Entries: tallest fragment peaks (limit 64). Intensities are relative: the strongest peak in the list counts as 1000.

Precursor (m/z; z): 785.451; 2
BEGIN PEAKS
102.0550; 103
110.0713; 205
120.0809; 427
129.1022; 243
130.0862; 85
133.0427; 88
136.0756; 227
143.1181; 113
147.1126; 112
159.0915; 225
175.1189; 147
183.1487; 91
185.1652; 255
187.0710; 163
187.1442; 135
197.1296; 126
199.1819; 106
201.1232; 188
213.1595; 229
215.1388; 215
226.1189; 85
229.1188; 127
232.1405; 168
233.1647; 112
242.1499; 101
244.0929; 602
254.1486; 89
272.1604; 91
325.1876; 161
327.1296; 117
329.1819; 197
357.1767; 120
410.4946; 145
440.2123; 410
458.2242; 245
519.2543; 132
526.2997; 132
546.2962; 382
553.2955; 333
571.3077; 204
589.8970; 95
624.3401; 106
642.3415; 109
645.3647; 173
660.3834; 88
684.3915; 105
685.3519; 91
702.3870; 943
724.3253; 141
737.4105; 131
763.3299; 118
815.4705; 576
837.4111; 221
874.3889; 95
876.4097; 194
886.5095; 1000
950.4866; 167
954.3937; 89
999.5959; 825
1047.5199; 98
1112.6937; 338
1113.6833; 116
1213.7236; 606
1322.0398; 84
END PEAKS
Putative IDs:
1) DAGITLLAIGVGSGIGR (confident, 99%)
Mods: none; Formula: C68H120N20O22; Intensity explained: 57%; From protein: Uncharacterized protein (DPMN_176532, A0A9D4E9N2); Residues: 634-650; Neutral mass: 1568.887 Da
Assigned peaks: 175.1189 = y1 +R, 232.1405 = y2 +G, 546.2962 = y6, 645.3647 = y7 +V, 702.3870 = y8 +G, 815.4705 = y9 +I, 886.5095 = y10 +A, 999.5959 = y11 +L, 1213.7236 = y13 +TL, 187.0710 = b2 +DA, 244.0929 = b3 +G, 357.1767 = b4 +I, 458.2242 = b5 +T, 571.3077 = b6 +L, 684.3915 = b7 +L, 440.2123 = b5-H2O, 553.2955 = b6-H2O, 329.1819 = a4, 187.1442 = internal-IT-CO, 197.1296 = internal-IT-H2O, 215.1388 = internal-IT, 242.1499 = internal-AGI, 254.1486 = internal-GIT-H2O, 272.1604 = internal-GIT

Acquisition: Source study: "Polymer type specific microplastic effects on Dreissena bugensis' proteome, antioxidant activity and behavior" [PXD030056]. In terms of species, the sample is from Dreissena rostriformis bugensis. Proteolysis: trypsin. Analysis was carried out on Q Exactive HF-X.